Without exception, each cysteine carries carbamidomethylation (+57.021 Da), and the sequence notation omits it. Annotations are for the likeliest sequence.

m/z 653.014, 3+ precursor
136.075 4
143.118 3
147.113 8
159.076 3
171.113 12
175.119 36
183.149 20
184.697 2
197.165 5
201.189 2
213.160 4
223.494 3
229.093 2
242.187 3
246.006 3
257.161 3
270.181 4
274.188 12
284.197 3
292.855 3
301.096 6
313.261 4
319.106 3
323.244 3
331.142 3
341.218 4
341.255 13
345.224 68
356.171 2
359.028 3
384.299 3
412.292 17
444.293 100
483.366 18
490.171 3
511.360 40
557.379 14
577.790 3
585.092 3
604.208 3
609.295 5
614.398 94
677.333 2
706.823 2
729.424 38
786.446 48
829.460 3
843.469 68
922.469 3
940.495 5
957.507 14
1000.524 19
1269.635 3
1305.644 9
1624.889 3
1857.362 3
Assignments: 175.119 = y(1); 274.188 = y(2); 345.224 = y(3); 444.293 = y(4); 557.379 = y(5); 614.398 = y(6); 729.424 = y(7); 786.446 = y(8); 843.469 = y(9); 957.507 = y(10); 242.187 = b(2); 341.255 = b(3); 412.292 = b(4); 511.360 = b(5); 829.460 = b(8); 1000.524 = b(10); 257.161 = y(2)-17; 323.244 = b(3)-18; 577.790 = b(12)-17(2+); 313.261 = a(3); 384.299 = a(4); 483.366 = a(5); 143.118 = internal VA-28; 159.076 = internal GT; 171.113 = internal VA; 213.160 = internal IV; 229.093 = internal NN; 270.181 = internal VAV; 284.197 = internal IVA; 301.096 = internal CGT-18; 319.106 = internal CGT; 331.142 = internal AVC; 341.218 = internal GLVA
Best hit: KIVAVCGTGNNGGDGLVAVR (very high, 99%)
Mods: only the fixed ones; Monoisotopic mass: 1956.0211 Da; Cleavages seen: 15 of 19; Protein: NAD(P)H-hydrate epimerase (nnrE, A0A060HGH1); Residues: 58-77; Taxon: Nitrososphaera viennensis; Precursor neutral mass: 1956.020 Da; Residues the ladder does not order: K1-I2, C6-T8, G9-N10

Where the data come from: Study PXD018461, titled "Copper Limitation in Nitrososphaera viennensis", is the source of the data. The sample comes from Nitrososphaera viennensis EN76. Recorded for this sample: strain: EN76; material: cells; treatment: copper limitation (TETA chelator); time: 13 days; extract: TRIzol protein extract. The enzyme used for digestion was trypsin. Instrument used: Q Exactive Plus. Peaks come from MaxQuant's processed lists, in which most multiply charged fragments are given as 1+.